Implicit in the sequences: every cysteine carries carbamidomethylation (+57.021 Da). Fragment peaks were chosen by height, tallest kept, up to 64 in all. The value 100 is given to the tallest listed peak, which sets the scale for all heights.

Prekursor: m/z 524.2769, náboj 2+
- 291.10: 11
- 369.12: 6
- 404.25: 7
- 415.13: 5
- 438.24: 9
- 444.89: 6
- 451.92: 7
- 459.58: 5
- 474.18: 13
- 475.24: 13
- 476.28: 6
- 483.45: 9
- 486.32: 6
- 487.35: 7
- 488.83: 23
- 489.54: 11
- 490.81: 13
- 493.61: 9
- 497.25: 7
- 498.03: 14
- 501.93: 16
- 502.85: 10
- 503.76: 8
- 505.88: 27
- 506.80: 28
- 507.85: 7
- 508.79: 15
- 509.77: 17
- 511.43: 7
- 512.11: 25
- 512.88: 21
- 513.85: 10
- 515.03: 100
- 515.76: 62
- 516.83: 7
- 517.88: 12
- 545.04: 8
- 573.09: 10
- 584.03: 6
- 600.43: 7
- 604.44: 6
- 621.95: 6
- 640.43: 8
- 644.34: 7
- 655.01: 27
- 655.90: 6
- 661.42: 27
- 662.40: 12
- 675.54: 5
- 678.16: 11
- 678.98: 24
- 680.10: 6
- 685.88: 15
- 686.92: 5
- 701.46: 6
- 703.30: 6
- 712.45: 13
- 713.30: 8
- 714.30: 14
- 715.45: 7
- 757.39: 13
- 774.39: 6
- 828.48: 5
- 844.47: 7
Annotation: 291.10 -> y3, 404.25 -> y4, 475.24 -> y5, 661.42 -> y6, 774.39 -> y7, 438.24 -> y8^2+, 573.09 -> b5, 757.39 -> b7, 844.47 -> b8, 369.12 -> b4-H2O, 515.03 -> prec-H2O^2+, 662.40 -> y6 isotope
Peptide call: GDTLWAISGK
Match probability: 99%
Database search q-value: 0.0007
Precursor neutral mass: 1046.539 Da

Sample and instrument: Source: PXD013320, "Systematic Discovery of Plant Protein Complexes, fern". The sample is from Ceratopteris richardii. Sample details: run type: fraction series; material: frond extract; extract: native extract, size exclusion chromatography. Proteins were digested with trypsin. The peptides were measured on Orbitrap Fusion. Expect fragment mass errors of up to 0.5 m/z.